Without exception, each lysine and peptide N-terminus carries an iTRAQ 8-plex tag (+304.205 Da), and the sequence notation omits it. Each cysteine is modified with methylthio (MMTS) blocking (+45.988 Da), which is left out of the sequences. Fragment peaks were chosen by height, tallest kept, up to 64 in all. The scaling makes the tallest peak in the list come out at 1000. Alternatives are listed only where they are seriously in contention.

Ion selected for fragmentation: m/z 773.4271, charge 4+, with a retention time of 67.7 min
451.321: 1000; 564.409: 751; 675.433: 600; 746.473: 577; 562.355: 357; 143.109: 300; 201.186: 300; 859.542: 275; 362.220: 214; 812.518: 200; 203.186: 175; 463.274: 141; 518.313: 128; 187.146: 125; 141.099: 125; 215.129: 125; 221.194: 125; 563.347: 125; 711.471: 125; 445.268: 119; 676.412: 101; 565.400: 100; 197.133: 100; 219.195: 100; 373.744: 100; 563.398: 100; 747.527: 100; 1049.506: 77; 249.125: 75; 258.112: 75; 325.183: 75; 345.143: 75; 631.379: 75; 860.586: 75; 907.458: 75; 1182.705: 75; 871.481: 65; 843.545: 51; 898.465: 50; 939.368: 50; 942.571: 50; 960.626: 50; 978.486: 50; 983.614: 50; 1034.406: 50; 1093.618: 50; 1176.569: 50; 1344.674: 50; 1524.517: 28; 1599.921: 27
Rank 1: GTVLALTENNFDDTIAEGITFIK (90%)
Modified residues: only the fixed ones
Chemical formula: C125[13C]14H224N32[15N]2O44
Intensity explained: 55%
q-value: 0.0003
Source protein: Thioredoxin domain-containing protein 5 (TXNDC5, Q8NBS9)
Position in protein: 322-344
Identified fragments: y1 +K = 451.321 | y2 +I = 564.409 | y3 +F = 711.471 | y4 +T = 812.518 | y8 = 1182.705 | b2 +GT = 463.274 | b3 +V = 562.355 | b4 +L = 675.433 | b5 +A = 746.473 | b6 +L = 859.542 | b2-18 = 445.268 | int. TF = 249.125 | int. TEN = 345.143

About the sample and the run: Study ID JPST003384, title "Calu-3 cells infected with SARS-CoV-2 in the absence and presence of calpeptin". The biological source of the sample is Homo sapiens. Conditions of this sample: strain: Calu-3; material: cells. Digested with trypsin. Analysis was carried out on TripleTOF 5600.